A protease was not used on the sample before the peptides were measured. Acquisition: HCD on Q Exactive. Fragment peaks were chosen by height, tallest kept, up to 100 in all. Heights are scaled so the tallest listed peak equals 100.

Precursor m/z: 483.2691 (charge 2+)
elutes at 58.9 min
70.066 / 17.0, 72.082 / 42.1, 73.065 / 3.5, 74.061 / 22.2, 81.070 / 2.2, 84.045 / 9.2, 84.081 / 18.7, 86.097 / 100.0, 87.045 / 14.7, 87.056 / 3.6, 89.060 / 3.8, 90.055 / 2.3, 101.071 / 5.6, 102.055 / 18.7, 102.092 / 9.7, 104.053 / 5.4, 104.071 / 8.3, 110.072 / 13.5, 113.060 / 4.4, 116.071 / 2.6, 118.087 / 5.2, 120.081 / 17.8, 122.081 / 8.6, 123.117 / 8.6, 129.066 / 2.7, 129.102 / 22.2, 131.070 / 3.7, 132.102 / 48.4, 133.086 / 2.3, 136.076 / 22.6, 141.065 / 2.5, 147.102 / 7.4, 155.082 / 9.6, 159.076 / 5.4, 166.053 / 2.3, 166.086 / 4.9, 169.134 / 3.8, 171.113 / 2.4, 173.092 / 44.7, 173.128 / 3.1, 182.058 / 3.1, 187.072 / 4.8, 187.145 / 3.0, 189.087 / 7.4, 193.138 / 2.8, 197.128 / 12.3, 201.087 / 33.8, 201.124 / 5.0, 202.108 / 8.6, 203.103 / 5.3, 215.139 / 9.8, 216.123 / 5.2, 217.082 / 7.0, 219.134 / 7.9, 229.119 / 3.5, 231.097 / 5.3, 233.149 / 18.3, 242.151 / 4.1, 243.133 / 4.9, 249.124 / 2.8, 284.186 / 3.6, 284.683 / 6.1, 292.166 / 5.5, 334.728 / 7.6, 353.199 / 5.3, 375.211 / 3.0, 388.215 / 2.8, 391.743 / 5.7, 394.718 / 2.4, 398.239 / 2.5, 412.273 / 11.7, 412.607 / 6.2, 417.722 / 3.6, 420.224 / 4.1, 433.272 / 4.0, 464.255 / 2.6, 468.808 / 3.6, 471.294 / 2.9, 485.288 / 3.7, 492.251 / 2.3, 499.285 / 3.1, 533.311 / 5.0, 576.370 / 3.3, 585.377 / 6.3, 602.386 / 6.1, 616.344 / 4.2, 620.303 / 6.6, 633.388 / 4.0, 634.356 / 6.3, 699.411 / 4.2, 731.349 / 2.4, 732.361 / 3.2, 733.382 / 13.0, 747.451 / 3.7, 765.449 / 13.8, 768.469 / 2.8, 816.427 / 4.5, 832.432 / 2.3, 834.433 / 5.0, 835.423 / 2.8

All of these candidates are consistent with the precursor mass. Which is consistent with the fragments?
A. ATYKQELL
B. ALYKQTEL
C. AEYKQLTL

AEYKQLTL, listed as C. The matched b and y ions number 5 for A, 4 for B and 9 for C.

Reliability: confident, 99%
Annotation: 86.10 (imm(L/I)); 132.10 (y_1); 173.09 (a_2); 201.09 (b_2); 136.08 (imm(Y)); 74.06 (imm(T)); 102.06 (imm(E)); 84.08 (imm(K-NH3)); 233.15 (y_2); 765.45 (y_6); 733.38 (b_6); 215.14 (y_2-H2O); 84.05 (imm(E-H2O)); 620.30 (b_5); 602.39 (y_5); 101.07 (imm(Q)); 834.43 (b_7); 533.31 (YKQL internal); 816.43 (b_7-H2O); 420.22 (YKQ internal); 417.72 (b_7(2+)); 471.29 (KQLT internal)